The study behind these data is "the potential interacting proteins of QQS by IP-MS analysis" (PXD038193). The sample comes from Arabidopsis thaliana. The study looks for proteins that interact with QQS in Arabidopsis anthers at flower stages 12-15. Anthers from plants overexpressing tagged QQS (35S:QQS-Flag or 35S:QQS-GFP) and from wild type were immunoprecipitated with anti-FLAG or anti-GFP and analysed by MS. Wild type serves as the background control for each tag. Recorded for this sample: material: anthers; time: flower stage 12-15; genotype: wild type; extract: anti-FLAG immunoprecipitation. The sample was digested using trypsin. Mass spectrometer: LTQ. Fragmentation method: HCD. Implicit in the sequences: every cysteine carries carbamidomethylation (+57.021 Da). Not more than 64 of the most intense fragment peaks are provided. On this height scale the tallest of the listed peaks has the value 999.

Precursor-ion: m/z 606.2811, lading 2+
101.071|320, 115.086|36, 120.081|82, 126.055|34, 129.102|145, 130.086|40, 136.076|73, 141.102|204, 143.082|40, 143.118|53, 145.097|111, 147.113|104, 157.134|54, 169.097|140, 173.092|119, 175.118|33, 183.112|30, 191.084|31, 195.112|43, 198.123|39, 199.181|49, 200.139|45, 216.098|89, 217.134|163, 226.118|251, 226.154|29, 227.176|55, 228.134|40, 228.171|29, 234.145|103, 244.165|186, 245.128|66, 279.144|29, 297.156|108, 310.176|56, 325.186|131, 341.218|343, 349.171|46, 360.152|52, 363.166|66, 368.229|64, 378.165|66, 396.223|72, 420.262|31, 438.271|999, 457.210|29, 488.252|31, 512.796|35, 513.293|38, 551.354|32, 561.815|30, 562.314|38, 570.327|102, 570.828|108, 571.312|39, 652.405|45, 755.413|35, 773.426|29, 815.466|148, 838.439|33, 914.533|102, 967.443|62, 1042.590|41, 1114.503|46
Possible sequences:
1. PFDEQFVDSK - 0.85
Mods: none; Calculated monoisotopic mass: 1210.5506 Da; Matched intensity: 21%; Cleavages seen: 6 of 9
Explained peaks: 101.071 (imm. Q), 120.081 (imm. F), 129.102 (y1-H2O+), 130.086 (y1-NH3+), 147.113 (y1+), 217.134 (a2+), 234.145 (y2+), 245.128 (b2+), 349.171 (y3+), 360.152 (b3+), 967.443 (y8+), 1114.503 (y9+)